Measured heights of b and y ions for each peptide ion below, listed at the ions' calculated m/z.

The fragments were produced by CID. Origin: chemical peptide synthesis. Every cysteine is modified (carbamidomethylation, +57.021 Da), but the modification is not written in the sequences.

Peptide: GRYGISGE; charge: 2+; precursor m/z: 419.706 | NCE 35
<148.060, 27> <y1>
<205.082, 34> <y2>
<214.130, 9> <b2>
<274.153, 7> <b5^2>
<292.114, 57> <y3>
<346.180, 6> <b7^2>
<377.193, 5> <b3>
<391.196, 2> <y7^2>
<405.198, 5> <y4>
<434.215, 4> <b4>
<462.219, 3> <y5>
<547.299, 100> <b5>
<625.283, 16> <y6>
<634.331, 57> <b6>
<691.352, 32> <b7>

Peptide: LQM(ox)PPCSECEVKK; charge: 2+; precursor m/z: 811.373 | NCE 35
<242.150, 7> <b2>
<275.208, 3> <y2>
<374.276, 1> <y3>
<389.185, 14> <b3>
<568.757, 6> <y9^2>
<583.291, 2> <b5>
<617.284, 9> <y10^2>
<663.349, 6> <y5>
<690.801, 30> <y11^2>
<743.321, 1> <b6>
<792.392, 6> <y6>
<879.424, 1> <y7>
<959.396, 2> <b8>
<1039.455, 2> <y8>
<1136.507, 9> <y9>
<1233.560, 100> <y10>
<1248.469, 2> <b10>
<1347.538, 9> <b11>
<1380.596, 9> <y11>

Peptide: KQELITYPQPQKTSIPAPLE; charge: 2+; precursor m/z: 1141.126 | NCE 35
<358.197, 23> <y3>
<429.234, 2> <y4>
<499.287, 2> <b4>
<526.287, 51> <y5>
<612.372, 12> <b5>
<639.371, 5> <y6>
<713.419, 8> <b6>
<727.904, 2> <b12^2>
<821.944, 1> <b14^2>
<827.451, 2> <y8>
<876.483, 45> <b7>
<878.486, 20> <b15^2>
<891.985, 1> <y16^2>
<927.012, 2> <b16^2>
<948.527, 5> <y17^2>
<955.546, 5> <y9>
<962.531, 51> <b17^2>
<973.535, 3> <b8>
<1011.057, 4> <b18^2>
<1067.599, 37> <b19^2>
<1077.078, 5> <y19^2>
<1083.604, 4> <y10>
<1101.594, 21> <b9>
<1180.657, 21> <y11>
<1326.705, 5> <b11>
<1405.769, 64> <y13>
<1454.800, 6> <b12>
<1555.848, 3> <b13>
<1568.832, 14> <y14>
<1642.880, 4> <b14>
<1669.880, 14> <y15>
<1755.964, 100> <b15>
<1782.964, 3> <y16>
<1896.048, 2> <y17>
<1924.054, 8> <b17>

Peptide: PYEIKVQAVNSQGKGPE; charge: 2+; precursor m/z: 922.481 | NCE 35
<261.123, 4> <b2>
<302.135, 3> <y3>
<390.166, 40> <b3>
<408.696, 3> <y8^2>
<430.230, 12> <y4>
<458.230, 4> <y9^2>
<487.251, 27> <y5>
<503.250, 39> <b4>
<514.792, 9> <b9^2>
<607.312, 3> <y12^2>
<615.310, 8> <y6>
<631.345, 20> <b5>
<671.360, 12> <y13^2>
<679.359, 9> <b12^2>
<702.342, 31> <y7>
<707.870, 9> <b13^2>
<727.902, 30> <y14^2>
<730.413, 44> <b6>
<771.917, 55> <b14^2>
<792.423, 23> <y15^2>
<800.428, 68> <b15^2>
<816.385, 81> <y8>
<848.954, 100> <b16^2>
<858.472, 62> <b7>
<873.955, 17> <y16^2>
<915.453, 4> <y9>
<929.509, 18> <b8>
<986.490, 51> <y10>
<1028.578, 83> <b9>
<1114.549, 39> <y11>
<1142.620, 30> <b10>
<1213.617, 72> <y12>
<1229.652, 11> <b11>
<1341.712, 37> <y13>
<1357.711, 25> <b12>
<1414.733, 11> <b13>
<1454.796, 19> <y14>
<1542.828, 14> <b14>
<1583.839, 5> <y15>
<1599.849, 8> <b15>

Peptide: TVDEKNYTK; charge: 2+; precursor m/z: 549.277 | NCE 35
<201.123, 14> <b2>
<248.160, 6> <y2>
<316.150, 13> <b3>
<391.706, 5> <y6^2>
<411.224, 5> <y3>
<445.193, 4> <b4>
<449.219, 96> <y7^2>
<476.225, 5> <b8^2>
<498.753, 20> <y8^2>
<525.267, 28> <y4>
<573.288, 2> <b5>
<653.362, 22> <y5>
<687.331, 2> <b6>
<782.404, 31> <y6>
<850.394, 7> <b7>
<897.431, 100> <y7>
<951.442, 8> <b8>

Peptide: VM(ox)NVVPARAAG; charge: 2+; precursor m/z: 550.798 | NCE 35
<247.111, 12> <b2>
<361.154, 17> <b3>
<374.215, 4> <y4>
<442.245, 4> <b8^2>
<445.252, 3> <y5>
<460.222, 77> <b4>
<477.763, 14> <b9^2>
<501.263, 9> <y10^2>
<513.282, 54> <b10^2>
<542.305, 97> <y6>
<559.291, 24> <b5>
<641.373, 100> <y7>
<656.344, 2> <b6>
<727.381, 2> <b7>
<740.441, 11> <y8>
<854.484, 49> <y9>
<883.482, 2> <b8>
<954.519, 1> <b9>

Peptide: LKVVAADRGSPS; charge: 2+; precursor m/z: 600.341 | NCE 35
<203.103, 27> <y2>
<242.186, 25> <b2>
<290.135, 2> <y3>
<341.255, 24> <b3>
<380.683, 1> <y8^2>
<427.266, 2> <b8^2>
<430.217, 2> <y9^2>
<440.323, 20> <b4>
<479.751, 2> <y10^2>
<499.293, 18> <b10^2>
<503.257, 19> <y5>
<511.360, 25> <b5>
<543.799, 19> <y11^2>
<547.819, 47> <b11^2>
<582.397, 51> <b6>
<618.284, 17> <y6>
<689.321, 41> <y7>
<697.424, 10> <b7>
<760.358, 71> <y8>
<853.525, 5> <b8>
<859.427, 85> <y9>
<910.547, 4> <b9>
<958.495, 100> <y10>
<997.579, 83> <b10>